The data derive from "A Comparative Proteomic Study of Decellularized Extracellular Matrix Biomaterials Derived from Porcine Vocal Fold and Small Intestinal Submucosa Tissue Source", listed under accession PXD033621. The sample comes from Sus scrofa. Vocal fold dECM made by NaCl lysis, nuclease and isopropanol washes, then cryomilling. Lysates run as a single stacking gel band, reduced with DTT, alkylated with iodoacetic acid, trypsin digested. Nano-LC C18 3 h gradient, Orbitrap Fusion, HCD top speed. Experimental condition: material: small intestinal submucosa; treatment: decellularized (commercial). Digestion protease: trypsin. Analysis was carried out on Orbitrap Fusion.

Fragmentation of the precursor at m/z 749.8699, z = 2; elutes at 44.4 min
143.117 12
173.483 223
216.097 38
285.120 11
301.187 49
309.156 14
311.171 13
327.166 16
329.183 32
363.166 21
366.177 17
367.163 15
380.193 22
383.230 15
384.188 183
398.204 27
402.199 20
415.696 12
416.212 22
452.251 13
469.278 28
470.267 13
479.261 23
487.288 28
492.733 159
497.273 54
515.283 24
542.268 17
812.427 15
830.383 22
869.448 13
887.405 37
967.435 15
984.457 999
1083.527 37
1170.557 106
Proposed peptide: SAGISVPGPM(+31.99)GPSGPR [fairly confident]
Mods: dioxidation on M10; Elemental formula: C62H103N19O22S; Calculated monoisotopic mass: 1497.7246 Da; Matched intensity: 70%; Residues the ladder does not order: S1-G3, P9-S13, G14-R16
Peaks accounted for:
* 216.10 = b3
* 301.19 = a4
* 311.17 = b4-H2O
* 329.18 = b4
* 398.20 = b5-H2O
* 415.70 = y8^2
* 416.21 = b5
* 487.29 = a6
* 492.73 = y10^2
* 497.27 = b6-H2O
* 515.28 = b6
* 542.27 = y11^2
* 830.38 = y8
* 887.41 = y9
* 967.44 = y10-NH3
* 984.46 = y10
* 1170.56 = b13